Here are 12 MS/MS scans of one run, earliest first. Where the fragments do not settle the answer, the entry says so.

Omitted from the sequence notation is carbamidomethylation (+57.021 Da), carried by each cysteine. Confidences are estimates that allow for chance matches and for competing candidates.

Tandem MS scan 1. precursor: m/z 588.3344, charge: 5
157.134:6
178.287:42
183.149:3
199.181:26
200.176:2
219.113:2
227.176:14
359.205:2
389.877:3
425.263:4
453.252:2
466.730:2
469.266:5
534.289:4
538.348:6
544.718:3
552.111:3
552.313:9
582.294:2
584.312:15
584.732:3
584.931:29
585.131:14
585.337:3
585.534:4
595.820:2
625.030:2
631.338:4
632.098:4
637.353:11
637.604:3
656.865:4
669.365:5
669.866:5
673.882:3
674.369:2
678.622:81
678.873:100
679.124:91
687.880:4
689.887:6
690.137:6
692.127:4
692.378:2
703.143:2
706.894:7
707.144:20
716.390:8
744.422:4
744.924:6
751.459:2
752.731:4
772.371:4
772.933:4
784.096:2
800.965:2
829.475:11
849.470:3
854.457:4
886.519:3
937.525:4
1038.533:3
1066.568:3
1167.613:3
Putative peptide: LLSVLRPASGHVADALGITEGENVIHLR - 0.90
Formula: C129H217N39O39
Calculated mass: 2936.6196 Da
Cleavages seen: 12 of 27
Taxon: Escherichia coli
Order not fixed by the main ion series: S3-R6, P7-V12, A13-A15, G21-E22, N23-V24, H26-R28
Fragment assignments: precursor-NH3^5 584.931, a2 199.181, y10++ 584.312, precursor-NH3^5 iso1 585.131, b2 227.176, b17++ 829.475, b15++ iso1 744.924, y4 538.348, y12++ iso1 669.866, y8++ 469.266, y12++ 669.365, b15++ 744.422, y16++ 854.457, y8 937.525, y3 425.263, precursor-NH3^5 iso3 585.534, y22+++ 752.731, y9 1066.568, precursor-H2O^5 584.732, precursor-NH3^5 iso2 585.337, y10 1167.613, y10+++ 389.877, y6 751.459, b16++ 800.965

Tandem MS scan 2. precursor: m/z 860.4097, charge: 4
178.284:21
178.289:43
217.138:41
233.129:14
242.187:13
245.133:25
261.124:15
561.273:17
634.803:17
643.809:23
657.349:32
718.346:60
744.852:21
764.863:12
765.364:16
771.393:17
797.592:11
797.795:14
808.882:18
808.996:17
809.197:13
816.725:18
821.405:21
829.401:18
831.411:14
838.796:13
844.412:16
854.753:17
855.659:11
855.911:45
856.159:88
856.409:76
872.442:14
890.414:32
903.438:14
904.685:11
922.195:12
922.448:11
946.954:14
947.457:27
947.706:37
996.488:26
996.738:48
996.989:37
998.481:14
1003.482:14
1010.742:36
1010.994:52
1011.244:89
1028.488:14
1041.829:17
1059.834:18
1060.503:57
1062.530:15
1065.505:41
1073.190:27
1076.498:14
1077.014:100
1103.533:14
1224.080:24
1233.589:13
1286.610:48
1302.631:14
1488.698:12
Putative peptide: MLAM(ox)VLHGMQGTPYIYQGEEIGMTNPHFTR - 0.45; else MLAMVLHGM(ox)QGTPYIYQGEEIGMTNPHFTR - 0.40
Same sequence; the site is what is uncertain.
Taxon: Escherichia coli
Fragment assignments under the best match: y18++ 1077.014, precursor-NH3++++ 856.159, precursor-NH3++++ iso1 856.409, y18+++ 718.346, y9 1060.503, b12 1286.610, precursor-H2O++++ 855.911, y28+++ 1065.505, a2 217.138, y5 657.349, y15++ 890.414, y16++ iso1 947.457, b2 245.133, b12++ 643.809, y13++ 744.852, b15-H2O++ 821.405, y14++ 808.882, b12-H2O++ 634.803, y27+++ 1041.829, y6 771.393, precursor-CH4SO++++ 844.412, b14-H2O++ iso1 765.364, int(PY) 261.124, y17++ 1028.488, y8 1003.482, int(PY-CO) 233.129, y16++ 946.954, y11 1302.631, y7 872.442, b14-H2O++ 764.863, y13 1488.698

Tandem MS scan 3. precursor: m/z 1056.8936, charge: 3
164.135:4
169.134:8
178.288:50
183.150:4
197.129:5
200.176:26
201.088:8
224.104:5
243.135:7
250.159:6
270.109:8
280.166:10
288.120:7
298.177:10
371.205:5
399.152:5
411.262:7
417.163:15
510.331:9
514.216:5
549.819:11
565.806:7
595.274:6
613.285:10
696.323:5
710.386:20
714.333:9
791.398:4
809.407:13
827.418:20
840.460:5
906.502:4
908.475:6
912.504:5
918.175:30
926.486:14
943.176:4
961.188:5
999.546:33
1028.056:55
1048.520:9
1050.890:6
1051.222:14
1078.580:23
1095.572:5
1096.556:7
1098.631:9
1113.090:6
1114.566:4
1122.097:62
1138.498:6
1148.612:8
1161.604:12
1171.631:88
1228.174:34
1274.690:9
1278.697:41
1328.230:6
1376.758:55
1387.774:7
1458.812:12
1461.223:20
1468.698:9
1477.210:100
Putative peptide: ESAEPVTIVSTGPQTNVALLLNSHPELHSK - 0.99
Formula: C138H226N38O47
Calculated mass: 3167.6463 Da
Cleavages seen: 17 of 29
Taxon: Escherichia coli
Order not fixed by the main ion series: E1-A3, P13-V17, N22-H24, P25-L27, H28-K30
Fragment assignments: y22++ 1171.631, y21++ 1122.097, y26++ 1376.758, y19++ 1028.056, y24++ 1278.697, y23++ 1228.174, y18++ 999.546, y20++ 1078.580, b8 827.418, y6 710.386, b4 417.163, precursor-NH3+++ 1051.222, b9 926.486, b8-H2O 809.407, y10 1161.604, y13 1458.812, int(PVT-H2O) 280.166, b6 613.285, int(PVT) 298.177, b7 714.333, int(PVTIV) 510.331, y9 1048.520, y11 1274.690, b3-H2O 270.109, int(AE) 201.088, int(PV-CO) 169.134, int(PVTI) 411.262, b11-H2O 1096.556, y12 1387.774, int(EL) 243.135, b3 288.120, precursor-H2O+++ 1050.890, b9-H2O 908.475, y25++ 1328.230, b6-H2O 595.274, y21-H2O++ 1113.090, b4-H2O 399.152, b5 514.216, y3 371.205, b7-H2O 696.323, y27+++ 961.188, int(PV) 197.129, b11 1114.566

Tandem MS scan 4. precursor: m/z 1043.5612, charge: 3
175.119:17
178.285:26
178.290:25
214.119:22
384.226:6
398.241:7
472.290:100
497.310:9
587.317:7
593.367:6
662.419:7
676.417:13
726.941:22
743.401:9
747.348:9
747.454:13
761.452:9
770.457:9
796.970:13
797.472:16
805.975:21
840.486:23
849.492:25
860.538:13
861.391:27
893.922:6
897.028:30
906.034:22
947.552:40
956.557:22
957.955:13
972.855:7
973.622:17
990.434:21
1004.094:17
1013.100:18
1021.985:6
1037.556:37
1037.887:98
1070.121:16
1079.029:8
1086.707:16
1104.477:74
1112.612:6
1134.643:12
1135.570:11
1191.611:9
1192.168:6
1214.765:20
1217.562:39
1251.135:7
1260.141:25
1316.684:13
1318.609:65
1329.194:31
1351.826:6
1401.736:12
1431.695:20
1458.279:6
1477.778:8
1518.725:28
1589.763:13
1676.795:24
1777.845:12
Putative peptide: VNIGLLHLLLQHTSASLTLNENCDPTVR - 0.99
Formula: C135H226N40O43S
Calculated mass: 3127.6448 Da
Cleavages seen: 24 of 27
Taxon: Escherichia coli
Order not fixed by the main ion series: V1-N2, P25-V27
Fragment assignments: y4 472.290, precursor-NH3+++ 1037.887, y9 1104.477, y11 1318.609, b18-H2O++ 947.552, y10 1217.562, precursor-H2O+++ 1037.556, b24++ 1329.194, b17-H2O++ 897.028, y13 1518.725, y7 861.391, b16++ 849.492, y22++ 1260.141, y15 1676.795, b16-H2O++ 840.486, b2 214.119, b17++ 906.034, b18++ 956.557, b13++ 726.941, y8 990.434, b15++ 805.975, b11 1214.765, y12 1431.695, b19++ 1013.100, b19-H2O++ 1004.094, y1 175.119, b9 973.622, b15-H2O++ iso1 797.472, b10 1086.707, b20++ 1070.121, y17++ 957.955, b7 747.454, b8 860.538, b15-H2O++ 796.970, y23++ 1316.684, y14 1589.763, b12++ 676.417, b21++ 1134.643, y25++ 1401.736, y16 1777.845, b14-H2O++ 761.452, b5 497.310, b14++ 770.457, y21++ 1191.611, y6 747.348, b27++ 1477.778, y5 587.317, int(NIGL) 398.241, y22-H2O++ 1251.135, b4 384.226, b12 1351.826, y26++ 1458.279, b6-NH3 593.367, y18++ 1021.985

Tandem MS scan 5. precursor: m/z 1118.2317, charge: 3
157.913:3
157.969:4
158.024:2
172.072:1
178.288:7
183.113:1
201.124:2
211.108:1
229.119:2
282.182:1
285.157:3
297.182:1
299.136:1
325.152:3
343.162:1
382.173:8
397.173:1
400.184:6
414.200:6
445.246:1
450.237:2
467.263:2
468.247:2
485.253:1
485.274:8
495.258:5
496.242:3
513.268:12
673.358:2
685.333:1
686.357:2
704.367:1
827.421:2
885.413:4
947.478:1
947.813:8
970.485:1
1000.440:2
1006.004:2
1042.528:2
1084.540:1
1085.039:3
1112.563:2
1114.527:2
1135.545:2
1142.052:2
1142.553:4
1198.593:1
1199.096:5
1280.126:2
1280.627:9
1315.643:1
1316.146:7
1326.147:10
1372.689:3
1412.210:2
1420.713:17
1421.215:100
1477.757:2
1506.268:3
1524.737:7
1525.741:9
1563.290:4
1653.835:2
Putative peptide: EVNGLPLAYLDSAASAQKPSQVIDAEAEFYR - 0.90
Formula: C149H230N38O50
Calculated mass: 3351.6623 Da
Cleavages seen: 14 of 30
Taxon: Escherichia coli
Order not fixed by the main ion series: E1-V2, P6-L7, S12-K18, P19-I23, A25-E26, A27-E28, F29-R31
Fragment assignments: y26++ 1420.713, b5 513.268, y13 iso1 1525.741, a5 485.274, b4-H2O 382.173, y13 1524.737, b4 400.184, b5-H2O 495.258, y7 885.413, b5-NH3 496.242, int(NGL) 285.157, b3-H2O 325.152, y20++ iso1 1085.039, y23++ 1280.126, precursor-NH3+++ 1112.563, a2 201.124, y8 1000.440, y26-NH3++ 1412.210, b2 229.119, int(PLAYLD) 673.358, y21++ 1142.052, y22++ 1198.593, y4-NH3++ 299.136, int(PLA) 282.182, b3 343.162, y24++ 1315.643, y20++ 1084.540, b2-H2O 211.108, y5 685.333, int(PLAY) 445.246, y3 485.253

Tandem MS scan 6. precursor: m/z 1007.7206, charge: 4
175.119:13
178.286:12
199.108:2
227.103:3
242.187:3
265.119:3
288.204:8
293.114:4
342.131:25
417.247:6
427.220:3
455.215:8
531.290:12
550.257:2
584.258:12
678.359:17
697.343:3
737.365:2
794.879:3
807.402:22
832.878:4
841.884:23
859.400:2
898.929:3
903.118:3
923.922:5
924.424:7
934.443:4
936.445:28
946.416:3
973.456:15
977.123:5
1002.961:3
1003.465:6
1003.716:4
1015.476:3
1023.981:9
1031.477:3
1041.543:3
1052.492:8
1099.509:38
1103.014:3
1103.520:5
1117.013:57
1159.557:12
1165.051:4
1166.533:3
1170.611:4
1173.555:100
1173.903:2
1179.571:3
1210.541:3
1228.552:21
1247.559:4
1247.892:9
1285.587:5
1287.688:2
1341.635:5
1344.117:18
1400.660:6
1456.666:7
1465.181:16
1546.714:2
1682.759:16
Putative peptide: LLDMRDEEMALRDEEVTGELPEDLEYEEFNEIR - 0.99
Formula: C171H267N43O65S2
Calculated mass: 4026.8351 Da
Cleavages seen: 20 of 32
Taxon: Escherichia coli
Order not fixed by the main ion series: L1-R12, P21-E22
Fragment assignments: b20++ 1173.555, b19++ 1117.013, y8 1099.509, y7 936.445, int(PED) 342.131, y13++ 841.884, y6 807.402, y9 1228.552, b23++ 1344.117, y5 678.359, y13 1682.759, b25++ 1465.181, b16++ 973.456, y1 175.119, y4 531.290, int(PEDLE) 584.258, b31+++ iso1 1247.892, b17++ 1023.981, y2 288.204, int(LPED) 455.215, b18++ 1052.492, b15++ iso1 924.424, y11 1456.666, b24++ 1400.660, precursor-NH3++++ 1003.465, y3 417.247, b15++ 923.922, b25+++ 977.123, y10 1341.635, y13-H2O++ 832.878, b20-NH3++ 1165.051, b31+++ 1247.559, int(EY) 293.114, precursor-NH3++++ iso1 1003.716, int(PE) 227.103, b17-NH3++ 1015.476, y9-H2O 1210.541, int(EY-CO) 265.119, b29+++ 1166.533, b13++ 794.879, b26+++ 1031.477, b14++ 859.400, int(PE-CO) 199.108, y8++ 550.257, b12++ 737.365, b26++ 1546.714

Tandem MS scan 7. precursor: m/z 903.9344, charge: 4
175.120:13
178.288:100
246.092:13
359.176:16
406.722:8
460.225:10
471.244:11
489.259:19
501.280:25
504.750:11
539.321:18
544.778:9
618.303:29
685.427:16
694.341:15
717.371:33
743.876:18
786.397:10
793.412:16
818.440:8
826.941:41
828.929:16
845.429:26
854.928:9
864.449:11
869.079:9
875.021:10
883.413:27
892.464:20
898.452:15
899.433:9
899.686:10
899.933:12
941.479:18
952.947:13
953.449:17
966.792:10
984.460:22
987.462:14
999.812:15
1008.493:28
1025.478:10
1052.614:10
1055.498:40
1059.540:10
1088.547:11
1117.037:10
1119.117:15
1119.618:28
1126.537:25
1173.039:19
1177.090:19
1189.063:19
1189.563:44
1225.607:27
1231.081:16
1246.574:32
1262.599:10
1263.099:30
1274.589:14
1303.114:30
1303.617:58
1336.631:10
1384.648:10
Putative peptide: AADEAPGKNWLFFGNPHFTEDFLYQVEWQR - 0.90
Formula: C170H230N42O47
Calculated mass: 3611.6899 Da
Cleavages seen: 8 of 29
Taxon: Escherichia coli
Order not fixed by the main ion series: A1-D21, W28-Q29
Fragment assignments: b23++ iso1 1303.617, y5 717.371, b22++ 1246.574, b23++ 1303.114, y4 618.303, y7 1008.493, y6 845.429, y3 489.259, b21++ 1173.039, y1 175.120, precursor-H2O++++ iso2 899.933, y7++ 504.750, precursor-H2O++++ iso1 899.686, b24++ 1384.648, b23+++ 869.079, precursor-H2O++++ 899.433

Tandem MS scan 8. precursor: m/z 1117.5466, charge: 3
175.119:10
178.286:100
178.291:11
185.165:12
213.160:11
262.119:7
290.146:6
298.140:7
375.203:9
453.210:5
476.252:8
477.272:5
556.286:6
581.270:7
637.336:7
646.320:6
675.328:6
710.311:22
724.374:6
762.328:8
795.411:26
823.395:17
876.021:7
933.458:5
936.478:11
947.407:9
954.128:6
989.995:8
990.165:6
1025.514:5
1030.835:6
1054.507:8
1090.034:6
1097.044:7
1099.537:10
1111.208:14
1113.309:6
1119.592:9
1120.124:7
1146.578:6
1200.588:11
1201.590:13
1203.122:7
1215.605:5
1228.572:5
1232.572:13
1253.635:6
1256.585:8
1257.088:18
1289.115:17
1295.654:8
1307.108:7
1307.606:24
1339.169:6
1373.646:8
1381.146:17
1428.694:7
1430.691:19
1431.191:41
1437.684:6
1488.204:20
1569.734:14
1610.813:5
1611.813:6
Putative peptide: IVYDPSVISYEQLLQVFWENHDPAQGM(ox)R - 0.90
Formula: C152H224N38O46S
Calculated mass: 3349.6078 Da
Cleavages seen: 6 of 27
Taxon: Escherichia coli
Order not fixed by the main ion series: I1-V2, P5-V7, S9-M27
Fragment assignments: y24++ iso1 1431.191, y25++ 1488.204, y24++ 1430.691, y21++ 1289.115, y26++ 1569.734, y20++ 1232.572, a2 185.165, b2 213.160, y1 175.119, y23-NH3++ 1373.646

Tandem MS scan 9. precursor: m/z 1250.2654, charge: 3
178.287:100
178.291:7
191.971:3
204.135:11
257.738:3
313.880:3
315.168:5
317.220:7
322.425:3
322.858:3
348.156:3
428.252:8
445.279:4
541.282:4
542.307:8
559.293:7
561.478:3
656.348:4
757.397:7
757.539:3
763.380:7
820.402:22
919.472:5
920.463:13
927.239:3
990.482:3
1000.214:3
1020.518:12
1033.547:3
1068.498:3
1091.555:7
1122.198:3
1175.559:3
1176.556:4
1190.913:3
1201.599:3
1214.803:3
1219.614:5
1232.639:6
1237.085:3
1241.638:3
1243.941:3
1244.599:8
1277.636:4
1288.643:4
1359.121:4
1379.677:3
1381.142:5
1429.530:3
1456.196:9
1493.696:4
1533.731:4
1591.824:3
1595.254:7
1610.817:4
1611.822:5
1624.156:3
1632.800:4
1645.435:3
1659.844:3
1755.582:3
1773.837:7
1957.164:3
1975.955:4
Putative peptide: FDVSVEAELGQLGGQEDDVQVNEADALYTNPAQAR - 0.90
Formula: C159H246N44O61
Calculated mass: 3747.7500 Da
Cleavages seen: 11 of 34
Taxon: Escherichia coli
Order not fixed by the main ion series: F1-L9, G10-Q11, G13-Q20, N22-A24, D25-A26, P31-R35
Fragment assignments: y8 920.463, precursor-NH3+++ 1244.599, y5 542.307, y7 757.397, y11 1219.614, y6 656.348, y14 1533.731, y15 1632.800, b12 1288.643, b11 iso1 1176.556, y9 1033.547, y11-H2O 1201.599, b11 1175.559, b9 990.482
Further peaks fit a co-eluting peptide: NTVLMPSYVNIGAYVDEGTMVDTWATVGSCAQIGK (3+, m/z 1249.93): y2 204.135, b3 315.168, y3 317.220, b4 428.252, y4 445.279, b5 559.293, y7 763.380, y8 820.402, y9 919.472, y10 1020.518, y11 1091.555, b11 1232.639, y12 1277.636

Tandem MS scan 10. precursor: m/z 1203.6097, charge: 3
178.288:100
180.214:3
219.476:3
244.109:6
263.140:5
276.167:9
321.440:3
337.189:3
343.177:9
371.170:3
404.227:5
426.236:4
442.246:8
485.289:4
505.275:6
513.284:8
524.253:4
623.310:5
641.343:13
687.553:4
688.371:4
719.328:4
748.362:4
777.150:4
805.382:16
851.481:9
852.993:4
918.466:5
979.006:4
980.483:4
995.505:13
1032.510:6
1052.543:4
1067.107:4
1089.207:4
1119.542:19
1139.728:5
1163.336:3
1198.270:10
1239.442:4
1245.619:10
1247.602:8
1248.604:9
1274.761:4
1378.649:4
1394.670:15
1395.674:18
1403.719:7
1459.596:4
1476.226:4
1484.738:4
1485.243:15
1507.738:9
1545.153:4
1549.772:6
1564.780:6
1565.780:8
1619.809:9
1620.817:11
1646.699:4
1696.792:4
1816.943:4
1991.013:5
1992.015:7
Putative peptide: GWVVAQPITYEDFLPVSAAGIFQSNLGNETQTR - 0.99
Formula: C163H246N42O51
Calculated mass: 3607.7947 Da
Cleavages seen: 18 of 32
Taxon: Escherichia coli
Order not fixed by the main ion series: G1-W2, P7-I8, T9-L14, P15-A19, G20-I21, N28-E29, T32-R33
Fragment assignments: y10 1119.542, y12 iso1 1395.674, y7 805.382, y12 1394.670, b6 641.343, y19++ 995.505, b14 iso1 1620.817, b3 343.177, y11 iso1 1248.604, y2 276.167, b14 1619.809, b8 851.481, y14 iso1 1565.780, y11 1247.602, b5 513.284, b4 442.246, y14 1564.780, y4 505.275, y9 1032.510, b2 244.109, y3 404.227, y8 918.466, int(PITYED) 719.328, int(PVSAA) 426.236, y27-NH3++ 1476.226, a5 485.289, y6 748.362, y27++ 1484.738

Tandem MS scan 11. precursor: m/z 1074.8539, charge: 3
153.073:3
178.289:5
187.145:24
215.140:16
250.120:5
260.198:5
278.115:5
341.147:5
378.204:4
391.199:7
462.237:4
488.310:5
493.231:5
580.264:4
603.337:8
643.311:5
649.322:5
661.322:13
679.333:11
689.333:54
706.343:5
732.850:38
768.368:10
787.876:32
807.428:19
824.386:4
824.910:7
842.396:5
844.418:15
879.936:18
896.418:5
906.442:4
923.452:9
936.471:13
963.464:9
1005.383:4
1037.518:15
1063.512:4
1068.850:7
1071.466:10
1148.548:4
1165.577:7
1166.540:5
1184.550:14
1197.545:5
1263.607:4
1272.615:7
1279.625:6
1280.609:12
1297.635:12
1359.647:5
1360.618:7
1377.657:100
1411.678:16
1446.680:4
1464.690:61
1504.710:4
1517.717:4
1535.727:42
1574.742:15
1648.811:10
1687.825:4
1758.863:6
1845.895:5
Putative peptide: TIYDSVYNDLINYLASPDQTEGFDDLIK - 0.99
Formula: C145H216N32O51
Calculated mass: 3221.5292 Da
Cleavages seen: 23 of 27
Taxon: Escherichia coli
Order not fixed by the main ion series: T1-I2, N8-D9, G22-F23, I27-K28
Fragment assignments: y12 1377.657, y13 1464.690, y12++ 689.333, y14 1535.727, y13++ 732.850, y3++ 187.145, y7 807.428, b12 1411.678, b2 215.140, y9 1037.518, b13 1574.742, b10 1184.550, y8 936.471, b6-H2O 661.322, b11 1297.635, y11 1280.609, b6 679.333, b9 1071.466, y15 1648.811, y14++ 768.368, y17++ 963.464, y5 603.337, y15++ 824.910, y22++ 1272.615, precursor-H2O+++ 1068.850, y10 1165.577, int(INY) 391.199, b15 1758.863, b11-H2O 1279.625, int(PDQ) 341.147, b7 842.396, y2 260.198, b16 1845.895, int(YN-CO) 250.120, b4 493.231, int(YN) 278.115, y4 488.310, b10-H2O 1166.540, y12-H2O 1359.647, b5 580.264, y10-NH3 1148.548, y14-H2O 1517.717, b3 378.204, y26++ 1504.710, y13-H2O 1446.680, b14 1687.825, y16++ 906.442, int(NYLA) 462.237, y22-H2O++ 1263.607, b7-H2O 824.386

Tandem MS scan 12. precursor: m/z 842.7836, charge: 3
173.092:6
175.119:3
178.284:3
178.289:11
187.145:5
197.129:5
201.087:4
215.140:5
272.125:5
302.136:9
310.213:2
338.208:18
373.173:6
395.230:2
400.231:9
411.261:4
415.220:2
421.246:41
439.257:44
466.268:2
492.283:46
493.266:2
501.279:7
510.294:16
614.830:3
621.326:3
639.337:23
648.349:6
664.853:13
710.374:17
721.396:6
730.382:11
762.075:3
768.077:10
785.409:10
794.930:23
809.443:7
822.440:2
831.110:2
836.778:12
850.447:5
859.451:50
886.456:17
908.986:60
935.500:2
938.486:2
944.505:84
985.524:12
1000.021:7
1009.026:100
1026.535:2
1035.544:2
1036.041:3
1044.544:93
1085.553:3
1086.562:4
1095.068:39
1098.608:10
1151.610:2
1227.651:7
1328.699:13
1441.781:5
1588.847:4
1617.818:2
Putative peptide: (pyro)-QILTAEAVEFLTELVTHFTPQR - 0.99
Formula: C116H180N28O35
Calculated mass: 2525.3166 Da
Cleavages seen: 19 of 21
Taxon: Escherichia coli
Order not fixed by the main ion series: Q1-I2, P20-Q21
Fragment assignments: y17++ 1009.026, y18++ 1044.544, y16++ 944.505, y15++ 908.986, y14++ 859.451, b5-H2O 492.283, b4 439.257, b4-H2O 421.246, y19++ 1095.068, b6 639.337, y13++ 794.930, b3 338.208, b7 710.374, y7 886.456, b5 510.294, y11 1328.699, y11++ 664.853, precursor-H2O+++ 836.778, y8 985.524, y19+++ 730.382, y20+++ 768.077, y6 785.409, y9 1098.608, y3 400.231, int(TAE) 302.136, y10 1227.651, y17-H2O++ 1000.021, y4 501.279, b8 809.443, y12++ 721.396, int(TAEA) 373.173, y5 648.349, int(TA) 173.092, int(LT) 215.140, y12 1441.781, a2 197.129, int(LT-CO) 187.145, y14-H2O++ 850.447, int(AEA) 272.125, a4 411.261, y13 1588.847, y19-NH3++ 1086.562, int(AE) 201.087, y18-NH3++ 1036.041, b6-H2O 621.326, b10 1085.553, y1 175.119, b9 938.486, a3 310.213, y8++ 493.266, y18-H2O++ 1035.544, int(LTAE) 415.220, y16-H2O++ 935.500, y20++ 1151.610

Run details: The sample material stems from Escherichia coli. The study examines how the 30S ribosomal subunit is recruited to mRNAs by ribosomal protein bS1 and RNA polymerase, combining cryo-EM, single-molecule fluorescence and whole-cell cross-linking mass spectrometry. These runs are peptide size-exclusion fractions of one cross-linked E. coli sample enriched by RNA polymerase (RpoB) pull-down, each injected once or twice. Whole-cell cross-linking of E. coli, RpoB pull-down, digestion, peptide size-exclusion chromatography fractionation; LC-MS/MS on Orbitrap Fusion Lumos. Sample conditions: fraction: peptide SEC fraction 6. Digestion enzyme: trypsin. Tandem mass spectra were obtained on Orbitrap Fusion Lumos by means of HCD fragmentation.